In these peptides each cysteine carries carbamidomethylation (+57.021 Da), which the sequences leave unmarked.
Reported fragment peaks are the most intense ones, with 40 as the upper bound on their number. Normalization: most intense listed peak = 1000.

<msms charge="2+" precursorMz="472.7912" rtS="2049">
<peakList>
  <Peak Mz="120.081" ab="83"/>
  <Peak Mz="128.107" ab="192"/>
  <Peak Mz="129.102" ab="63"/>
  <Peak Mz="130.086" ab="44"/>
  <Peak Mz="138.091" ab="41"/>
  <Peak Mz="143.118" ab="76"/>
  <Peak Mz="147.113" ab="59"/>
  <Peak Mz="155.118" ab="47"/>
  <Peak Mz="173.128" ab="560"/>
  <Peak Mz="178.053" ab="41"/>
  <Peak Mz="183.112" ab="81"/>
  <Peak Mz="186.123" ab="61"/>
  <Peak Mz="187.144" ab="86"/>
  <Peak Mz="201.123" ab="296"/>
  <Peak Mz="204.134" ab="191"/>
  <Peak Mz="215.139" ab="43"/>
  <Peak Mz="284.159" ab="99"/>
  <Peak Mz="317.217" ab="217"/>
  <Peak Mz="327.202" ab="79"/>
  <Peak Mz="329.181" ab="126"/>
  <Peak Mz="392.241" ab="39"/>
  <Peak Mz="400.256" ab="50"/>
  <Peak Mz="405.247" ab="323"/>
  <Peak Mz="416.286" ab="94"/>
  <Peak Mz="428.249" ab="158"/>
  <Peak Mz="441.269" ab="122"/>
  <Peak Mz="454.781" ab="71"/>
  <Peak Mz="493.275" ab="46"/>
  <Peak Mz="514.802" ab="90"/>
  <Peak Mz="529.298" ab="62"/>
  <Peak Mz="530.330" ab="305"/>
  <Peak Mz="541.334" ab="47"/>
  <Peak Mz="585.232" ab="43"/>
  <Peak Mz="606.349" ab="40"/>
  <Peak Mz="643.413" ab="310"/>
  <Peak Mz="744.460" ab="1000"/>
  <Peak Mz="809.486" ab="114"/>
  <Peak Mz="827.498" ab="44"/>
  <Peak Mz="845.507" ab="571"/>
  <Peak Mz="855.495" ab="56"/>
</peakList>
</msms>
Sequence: VTTLNVLGK [99%]
Calculated mass: 943.5702 Da; Precursor mass error: -2.5 ppm; Explained intensity: 75%; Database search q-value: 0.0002; Observed mass: 943.568 Da; Order taken from the database: none
Marked peaks:
y7	744.460
y8	845.507
a2	173.128
y6	643.413
y5	530.330
b2	201.123
y3	317.217
y2	204.134
int TLNV	428.249
int TLN	329.181
b3-H2O	284.159
y4	416.286
int TL-CO	187.144
b2-H2O	183.112
int LNV	327.202
y1-H2O	129.102
b5	529.298
y2-H2O	186.123
y1	147.113
y1-NH3	130.086
y8-H2O	827.498
int TL	215.139

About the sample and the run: Digestion protease: trypsin. Instrument: LTQ Orbitrap Elite; fragmentation: HCD.